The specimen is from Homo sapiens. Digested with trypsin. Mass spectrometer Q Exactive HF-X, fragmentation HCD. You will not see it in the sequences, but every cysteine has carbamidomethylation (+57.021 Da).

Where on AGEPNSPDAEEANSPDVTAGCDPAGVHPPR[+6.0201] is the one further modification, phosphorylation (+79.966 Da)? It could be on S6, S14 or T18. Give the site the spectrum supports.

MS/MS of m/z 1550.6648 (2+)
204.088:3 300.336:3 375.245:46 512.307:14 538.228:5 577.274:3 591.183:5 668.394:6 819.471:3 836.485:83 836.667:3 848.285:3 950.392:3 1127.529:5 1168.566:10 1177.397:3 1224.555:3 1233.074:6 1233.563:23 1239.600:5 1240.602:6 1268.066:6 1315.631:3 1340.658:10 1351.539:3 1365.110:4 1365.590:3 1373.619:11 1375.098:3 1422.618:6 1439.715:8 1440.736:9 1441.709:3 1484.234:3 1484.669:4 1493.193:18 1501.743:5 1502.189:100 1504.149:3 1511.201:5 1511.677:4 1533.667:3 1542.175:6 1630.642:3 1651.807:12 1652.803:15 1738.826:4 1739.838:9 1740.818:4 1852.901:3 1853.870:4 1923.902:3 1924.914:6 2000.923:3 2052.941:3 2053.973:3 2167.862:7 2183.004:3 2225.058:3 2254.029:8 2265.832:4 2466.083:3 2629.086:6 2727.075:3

The modification resides on S6; written in full, AGEPNS[+79.9663]PDAEEANSPDVTAGCDPAGVHPPR[+6.0201]. S6, not S14, is consistent with b8 at 848.285, y24^2+ at 1233.074 and y17 at 1738.826. Localization to S6 is in line with y13 at 1340.658, y14 at 1439.715 and y16 at 1651.807; localization to T18 is not.

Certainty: very high, 99%
Assignments: y3 at 375.245, y4 at 512.307, b6-H3PO4 at 538.228, int PNS[+79.9663]PD at 591.183, y6 at 668.394, y8-NH3 at 819.471, y8 at 836.485, b8 at 848.285, b10-H3PO4 at 950.392, y11 at 1168.566, b11 at 1177.397, y24-NH3^2+ at 1224.555, y24^2+ at 1233.074, y12 at 1239.600, y12 isotope at 1240.602, y13 at 1340.658, b14-H3PO4 at 1351.539, y14 at 1439.715, y16 at 1651.807, y16 isotope at 1652.803, y17 at 1738.826, y18 at 1852.901, y19 at 1923.902, y19 isotope at 1924.914, y20 at 2052.941